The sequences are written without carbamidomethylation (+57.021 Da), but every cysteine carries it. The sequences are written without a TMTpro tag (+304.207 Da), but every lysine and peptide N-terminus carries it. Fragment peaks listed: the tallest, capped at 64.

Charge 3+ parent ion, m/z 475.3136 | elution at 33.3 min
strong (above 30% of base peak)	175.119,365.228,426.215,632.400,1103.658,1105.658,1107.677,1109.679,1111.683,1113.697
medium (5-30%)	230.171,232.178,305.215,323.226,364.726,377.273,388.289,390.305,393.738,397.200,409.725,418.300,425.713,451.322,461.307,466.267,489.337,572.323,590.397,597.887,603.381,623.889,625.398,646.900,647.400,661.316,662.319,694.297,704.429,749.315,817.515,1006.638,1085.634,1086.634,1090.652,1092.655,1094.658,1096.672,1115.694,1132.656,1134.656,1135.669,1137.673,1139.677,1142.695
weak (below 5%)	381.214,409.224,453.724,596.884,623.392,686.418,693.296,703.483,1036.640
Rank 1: LANTLKR
Match probability: 99%
Competing matches: none found
Formula: C51[13C]14H116N14[15N]4O16; Precursor mass error: +1.5 ppm; Matched intensity: 17%; Cleavages seen: 6 of 6; Organism: Mus musculus; Order not shown by the fragments: none
Identified fragments:
  175.119 y1
  305.215 intact tag
  390.305 a1
  418.300 b1
  489.337 b2
  590.397 y2-NH3
  603.381 b3
  686.418 b4-H2O
  703.483 y3-NH3
  704.429 b4
  817.515 b5
  1006.638 y6

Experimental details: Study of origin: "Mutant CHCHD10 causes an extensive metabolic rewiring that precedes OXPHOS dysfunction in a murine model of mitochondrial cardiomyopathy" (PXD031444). Origin (species): Mus musculus. Recorded for this sample: material: heart. Protease for the digest: trypsin. Instrument and fragmentation method: Orbitrap Fusion Lumos, HCD.